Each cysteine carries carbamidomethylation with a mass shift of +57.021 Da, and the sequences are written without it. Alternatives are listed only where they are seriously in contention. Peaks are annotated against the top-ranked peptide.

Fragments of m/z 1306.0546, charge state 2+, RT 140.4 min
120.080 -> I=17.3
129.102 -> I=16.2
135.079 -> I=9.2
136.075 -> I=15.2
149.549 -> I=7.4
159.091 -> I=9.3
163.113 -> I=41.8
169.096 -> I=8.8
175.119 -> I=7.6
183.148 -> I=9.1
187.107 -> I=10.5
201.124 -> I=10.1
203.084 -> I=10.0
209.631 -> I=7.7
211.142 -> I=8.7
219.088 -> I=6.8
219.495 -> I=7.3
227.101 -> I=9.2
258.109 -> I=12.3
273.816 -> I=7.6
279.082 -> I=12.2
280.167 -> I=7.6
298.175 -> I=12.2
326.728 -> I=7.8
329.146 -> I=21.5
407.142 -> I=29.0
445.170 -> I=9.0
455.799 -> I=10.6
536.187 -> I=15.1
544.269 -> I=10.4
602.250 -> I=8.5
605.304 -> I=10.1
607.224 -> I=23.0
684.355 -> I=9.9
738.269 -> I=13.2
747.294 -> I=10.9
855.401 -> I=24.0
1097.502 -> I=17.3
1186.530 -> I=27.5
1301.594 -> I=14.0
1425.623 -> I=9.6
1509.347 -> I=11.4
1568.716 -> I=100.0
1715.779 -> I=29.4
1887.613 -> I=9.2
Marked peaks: 175.119 is y1 +R; 605.304 is y5; 855.401 is y7 +SY; 1186.530 is y10 +EAM; 1568.716 is y14; 1715.779 is y15 +F; 279.082 is b2 +MM[+15.9949]; 407.142 is b3 +Q; 536.187 is b4 +E; 607.224 is b5 +A; 738.269 is b6 +M; 203.084 is internal AM; 258.109 is internal QE; 329.146 is internal QEA; 120.080 is immonium F; 136.075 is immonium Y
Match: MM[+15.9949]QEAMSAFPGIDEAMSYAEVMR (confidence 50%); alternatively M[+15.9949]MQEAMSAFPGIDEAMSYAEVMR (confidence 50%)
Same sequence; the site is what is uncertain.
Neutral mass: 2610.095 Da

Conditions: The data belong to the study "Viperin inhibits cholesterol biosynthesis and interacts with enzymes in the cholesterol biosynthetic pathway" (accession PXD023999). The sample was obtained from Homo sapiens. Experimental condition: strain: HEK293T; material: cells; genotype: 3x-FLAG-viperin overexpression; treatment: anti-FLAG pull-down; extract: anti-FLAG immunoprecipitation. Protein digestion was performed with trypsin. The instrument was Orbitrap Fusion, and the fragmentation method was HCD.